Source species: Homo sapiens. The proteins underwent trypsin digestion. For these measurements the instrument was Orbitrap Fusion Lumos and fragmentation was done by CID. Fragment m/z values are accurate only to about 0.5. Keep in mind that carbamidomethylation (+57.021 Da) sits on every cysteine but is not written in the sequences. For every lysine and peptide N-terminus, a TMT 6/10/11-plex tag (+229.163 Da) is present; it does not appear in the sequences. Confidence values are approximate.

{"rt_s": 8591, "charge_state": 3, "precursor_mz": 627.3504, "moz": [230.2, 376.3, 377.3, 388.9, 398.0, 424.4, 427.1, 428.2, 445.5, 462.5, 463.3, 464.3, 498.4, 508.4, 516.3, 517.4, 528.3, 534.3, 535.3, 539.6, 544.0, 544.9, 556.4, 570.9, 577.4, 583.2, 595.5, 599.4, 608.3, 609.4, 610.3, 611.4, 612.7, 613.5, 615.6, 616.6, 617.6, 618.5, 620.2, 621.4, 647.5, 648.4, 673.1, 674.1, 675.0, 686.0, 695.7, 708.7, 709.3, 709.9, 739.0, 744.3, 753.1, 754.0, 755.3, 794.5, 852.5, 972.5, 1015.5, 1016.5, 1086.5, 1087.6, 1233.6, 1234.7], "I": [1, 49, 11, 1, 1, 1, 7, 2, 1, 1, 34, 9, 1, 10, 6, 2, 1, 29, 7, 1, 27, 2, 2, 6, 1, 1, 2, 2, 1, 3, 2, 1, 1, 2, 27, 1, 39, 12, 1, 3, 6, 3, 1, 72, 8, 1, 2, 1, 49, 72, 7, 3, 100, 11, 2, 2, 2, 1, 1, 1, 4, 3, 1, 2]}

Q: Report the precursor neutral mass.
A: A neutral mass of 1879.029 Da follows from (m/z − 1.00728) × 3.

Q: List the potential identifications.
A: TYNPFYAFLASK (confidence 99%)

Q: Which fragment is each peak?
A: 753.1 b11²⁺, 674.1 b9²⁺, 709.3 b10²⁺, 376.3 y1, 617.6 b8²⁺, 463.3 y2, 534.3 y3, 544.0 b7²⁺, 377.3 y1 M+1, 508.4 b6²⁺, 464.3 y2 M+1, 535.3 y3 M+1, 516.3 y3-H2O, 647.5 y4, 1086.5 b7, 1087.6 b7 M+1, 621.4 p-H2O³⁺, 648.4 y4 M+1, 794.5 y5, 852.5 b5, 517.4 y3-H2O M+1, 1233.6 b8

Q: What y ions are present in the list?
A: y1, y2, y3, y4 and y5.

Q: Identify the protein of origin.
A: Nucleolar MIF4G domain-containing protein 1 (NOM1, Q5C9Z4), residues 702 to 713.

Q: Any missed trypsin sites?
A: No site was missed.

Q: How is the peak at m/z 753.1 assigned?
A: Identity of m/z 753.1: b11²⁺ - the first 11 residues (TYNPFYAFLAS), charge 2+.